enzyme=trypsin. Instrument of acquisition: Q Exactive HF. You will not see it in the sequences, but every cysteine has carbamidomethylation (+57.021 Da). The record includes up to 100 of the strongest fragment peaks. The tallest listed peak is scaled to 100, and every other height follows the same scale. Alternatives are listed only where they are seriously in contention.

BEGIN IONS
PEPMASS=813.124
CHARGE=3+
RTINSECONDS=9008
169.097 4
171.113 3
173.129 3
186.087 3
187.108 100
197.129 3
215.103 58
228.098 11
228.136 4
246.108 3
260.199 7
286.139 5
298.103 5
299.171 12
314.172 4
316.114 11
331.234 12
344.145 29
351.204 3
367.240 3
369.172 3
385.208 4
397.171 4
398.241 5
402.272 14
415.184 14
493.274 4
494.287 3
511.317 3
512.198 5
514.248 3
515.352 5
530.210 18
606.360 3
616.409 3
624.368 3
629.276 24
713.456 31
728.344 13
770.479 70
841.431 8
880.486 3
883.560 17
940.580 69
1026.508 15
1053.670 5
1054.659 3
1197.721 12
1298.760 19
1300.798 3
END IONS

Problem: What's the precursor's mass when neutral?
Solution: From (m/z − 1.00728) × 3 we get 2436.350 Da.

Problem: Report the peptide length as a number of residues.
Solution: Number of residues: 25.

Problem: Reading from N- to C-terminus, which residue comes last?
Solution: Lysine, K.

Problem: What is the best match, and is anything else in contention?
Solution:
  DVEADVVLNAITGSIGLGPTLAALK - near certain, 99%

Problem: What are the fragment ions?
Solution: int(IG) at 171.113 | int(NA) at 186.087 | a2 at 187.108 | b2 at 215.103 | int(TGS-H2O) at 228.098 | int(LN) at 228.136 | int(TGS) at 246.108 | y2 at 260.199 | int(ADV) at 286.139 | int(EAD-H2O) at 298.103 | int(LNA) at 299.171 | int(DVV) at 314.172 | int(EAD) at 316.114 | y3 at 331.234 | b3 at 344.145 | int(ADVV) at 385.208 | b4-H2O at 397.171 | int(VLNA) at 398.241 | y4 at 402.272 | b4 at 415.184 | b5-H2O at 512.198 | y5 at 515.352 | b5 at 530.210 | y6 at 616.409 | b6 at 629.276 | y7 at 713.456 | b7 at 728.344 | y8 at 770.479 | b8 at 841.431 | y9 at 883.560 | y10 at 940.580 | b10 at 1026.508 | y11 at 1053.670 | y13 at 1197.721 | y14 at 1298.760

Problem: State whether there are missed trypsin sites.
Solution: The peptide contains none.

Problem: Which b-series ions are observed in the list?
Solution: b2, b3, b4, b5, b6, b7, b8 and b10.

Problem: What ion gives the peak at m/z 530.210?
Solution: Peak m/z 530.210 -> b5: the first 5 residues (DVEAD), charge 1+.